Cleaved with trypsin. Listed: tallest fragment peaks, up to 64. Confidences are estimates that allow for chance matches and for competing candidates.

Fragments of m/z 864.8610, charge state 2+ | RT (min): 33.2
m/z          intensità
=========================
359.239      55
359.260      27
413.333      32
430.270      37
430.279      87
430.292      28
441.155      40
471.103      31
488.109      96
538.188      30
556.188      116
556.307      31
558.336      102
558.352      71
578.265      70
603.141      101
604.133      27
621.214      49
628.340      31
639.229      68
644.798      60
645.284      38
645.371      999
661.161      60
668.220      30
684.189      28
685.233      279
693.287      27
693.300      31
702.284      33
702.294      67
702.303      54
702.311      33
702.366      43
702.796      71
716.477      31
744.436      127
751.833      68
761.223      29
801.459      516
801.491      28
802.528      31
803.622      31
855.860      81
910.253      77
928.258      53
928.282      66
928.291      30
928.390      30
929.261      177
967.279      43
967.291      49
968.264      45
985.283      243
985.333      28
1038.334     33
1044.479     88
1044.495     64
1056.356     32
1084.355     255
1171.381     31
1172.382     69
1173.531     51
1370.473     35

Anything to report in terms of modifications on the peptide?
Yes. What should be reported: cyclisation to pyroglutamate on the N-terminus and phosphorylation on Y7.

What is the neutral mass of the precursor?
Evaluating 2 × (m/z − 1.00728) gives 1727.707 Da.

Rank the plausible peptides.
(-17.03)-QDVDDEY(+79.97)GVSQALAR, confident

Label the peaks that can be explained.
y3 359.239
y4 430.279
b4 441.155
int(DEY(+79.97)) 488.109
b5-H2O 538.188
b5 556.188
y5 558.336
y10-H2O(2+) 578.265
y6-NH3 628.340
y6 645.371
b6 685.233
y12-H2O(2+) 693.287
y12(2+) 702.294
y7 744.436
y13(2+) 751.833
y8 801.459
parent-H2O(2+) 855.860
b7-H2O 910.253
b7 928.258
b8-H2O 967.279
b8-NH3 968.264
b8 985.283
y9 1044.495
a9 1056.356
b9 1084.355
b10 1171.381
y10 1173.531
b12 1370.473